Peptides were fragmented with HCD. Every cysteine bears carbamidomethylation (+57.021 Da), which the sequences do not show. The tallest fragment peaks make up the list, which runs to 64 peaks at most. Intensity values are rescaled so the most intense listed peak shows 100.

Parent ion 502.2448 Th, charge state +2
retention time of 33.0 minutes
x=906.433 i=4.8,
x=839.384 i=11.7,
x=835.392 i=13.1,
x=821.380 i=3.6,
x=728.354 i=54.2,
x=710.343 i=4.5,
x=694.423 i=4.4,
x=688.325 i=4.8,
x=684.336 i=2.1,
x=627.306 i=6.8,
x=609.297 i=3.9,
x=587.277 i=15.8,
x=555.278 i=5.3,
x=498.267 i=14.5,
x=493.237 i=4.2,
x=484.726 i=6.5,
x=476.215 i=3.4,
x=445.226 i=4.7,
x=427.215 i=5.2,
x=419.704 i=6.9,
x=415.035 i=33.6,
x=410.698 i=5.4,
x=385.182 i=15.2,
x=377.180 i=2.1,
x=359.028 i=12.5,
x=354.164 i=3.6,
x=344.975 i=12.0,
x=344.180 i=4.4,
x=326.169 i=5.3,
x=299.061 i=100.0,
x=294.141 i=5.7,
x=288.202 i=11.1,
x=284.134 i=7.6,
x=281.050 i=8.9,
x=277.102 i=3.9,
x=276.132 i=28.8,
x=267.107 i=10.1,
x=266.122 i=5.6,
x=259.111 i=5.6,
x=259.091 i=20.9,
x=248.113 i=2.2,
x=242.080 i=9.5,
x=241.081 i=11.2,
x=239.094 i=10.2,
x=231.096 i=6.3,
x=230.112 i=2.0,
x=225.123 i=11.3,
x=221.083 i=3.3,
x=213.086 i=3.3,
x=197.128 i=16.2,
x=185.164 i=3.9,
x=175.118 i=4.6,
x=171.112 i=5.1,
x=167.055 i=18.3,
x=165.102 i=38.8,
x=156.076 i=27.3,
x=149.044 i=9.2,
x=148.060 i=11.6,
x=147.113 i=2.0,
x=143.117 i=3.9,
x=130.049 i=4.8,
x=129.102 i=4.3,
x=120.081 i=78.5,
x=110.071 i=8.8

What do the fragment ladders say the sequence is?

From precursor m/z 502.2448 and charge 2+, the neutral mass comes to 1002.475 Da.

With water plus a proton (19.018) as the starting point, the y ladder from the C-terminus reads:
y1 156.076: +137.058 = H
y2 284.134: +128.058 = Q
y3 385.182: +101.048 = T
y4 498.267: +113.085 = L/I
y5 627.306: +129.039 = E
y6 728.354: +101.048 = T
From the final y ion to the full peptide (MH+): 275.13 = a gap (could be F + Q, or K + M(+15.99), in either order)

The b series is read from the N-terminus and starts from a proton (1.007):
b2 276.132: +275.125 = a gap (could be F + Q, or K + M(+15.99), in either order)
b3 377.180: +101.048 = T

So far the sequence reads <gap 275.125>TELTQH, with masses in place of the unread parts. L stands for leucine or isoleucine, which have the same mass.

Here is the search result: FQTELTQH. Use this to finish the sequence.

Gap 275.125 -> FQ (275.127)
Peptide mass: 1002.477 Da (calculated).

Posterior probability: 0.99
Ion assignments:
110.071	Imm-H
120.081	Imm-F
156.076	y1
259.111	b2-NH3
266.122	y2-H2O
267.107	y2-NH3
276.132	b2
284.134	y2
326.169	internal TEL-H2O
344.180	internal TEL
377.180	b3
385.182	y3
419.704	y7-H2O 2+
445.226	internal TELT
493.237	precursor-H2O 2+
498.267	y4
609.297	y5-H2O
627.306	y5
710.343	y6-H2O
728.354	y6
839.384	y7-NH3